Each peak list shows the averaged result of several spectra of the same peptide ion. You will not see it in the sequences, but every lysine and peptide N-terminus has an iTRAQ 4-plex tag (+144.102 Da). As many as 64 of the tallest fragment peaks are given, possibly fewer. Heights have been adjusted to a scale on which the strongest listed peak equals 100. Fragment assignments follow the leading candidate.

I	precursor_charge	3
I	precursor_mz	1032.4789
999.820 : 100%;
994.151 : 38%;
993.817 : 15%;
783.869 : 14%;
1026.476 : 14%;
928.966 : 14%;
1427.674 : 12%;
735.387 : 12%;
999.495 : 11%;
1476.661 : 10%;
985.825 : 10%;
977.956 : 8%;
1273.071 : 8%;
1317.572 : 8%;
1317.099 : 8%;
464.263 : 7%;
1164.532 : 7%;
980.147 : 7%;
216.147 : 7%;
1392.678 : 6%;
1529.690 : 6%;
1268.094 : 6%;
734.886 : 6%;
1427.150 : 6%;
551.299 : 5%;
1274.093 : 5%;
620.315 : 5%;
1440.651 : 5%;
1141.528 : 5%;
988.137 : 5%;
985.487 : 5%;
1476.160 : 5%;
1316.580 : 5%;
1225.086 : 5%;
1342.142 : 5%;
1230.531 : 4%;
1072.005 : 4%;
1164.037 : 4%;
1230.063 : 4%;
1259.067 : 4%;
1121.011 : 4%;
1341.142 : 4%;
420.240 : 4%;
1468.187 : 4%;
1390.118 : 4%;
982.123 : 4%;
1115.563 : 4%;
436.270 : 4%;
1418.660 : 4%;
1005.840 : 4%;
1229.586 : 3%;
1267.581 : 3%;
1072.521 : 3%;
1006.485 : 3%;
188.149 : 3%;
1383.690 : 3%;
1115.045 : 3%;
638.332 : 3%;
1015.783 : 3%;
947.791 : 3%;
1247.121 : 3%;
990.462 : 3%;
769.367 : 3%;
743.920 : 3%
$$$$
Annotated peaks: 783.869 is y14++; 977.956 is y18++; 1164.037 is y22++; 1273.071 is y24++; 1316.580 is y25++; 1390.118 is y26++; 1440.651 is y27++; 216.147 is b1+; 464.263 is b3+; 551.299 is b4+; 638.332 is b5+; 769.367 is b6+; 1141.528 is b10+; 1529.690 is b14+; 420.240 is y7-NH3++; 1006.485 is y8-NH3+; 734.886 is y14-H3PO4++; 928.966 is y18-H3PO4++; 1115.045 is y22-H3PO4++; 1267.581 is y25-H3PO4++; 1341.142 is y26-H3PO4++; 620.315 is b5-H2O+; 188.149 is a1+; 436.270 is a3+; 999.820 is precursor-H3PO4+++; 1115.563 is y22-H3PO4++ 13C; 1164.532 is y22++ 13C; 1268.094 is y25-H3PO4++ 13C; 1317.099 is y25++ 13C
Potential peptides: {"ATFSSMSGLDSVSDSGEGRGS(ph)PLREVSR": "55%", "ATFSSMSGLDSVSDSGEGRGSPLREVS(ph)R": "25%", "ATFSSMSGLDSVSDS(ph)GEGRGSPLREVSR": "10%"}
Localization is not certain.

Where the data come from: The sample analysed here came from Mus musculus. How were the ions fragmented? By HCD.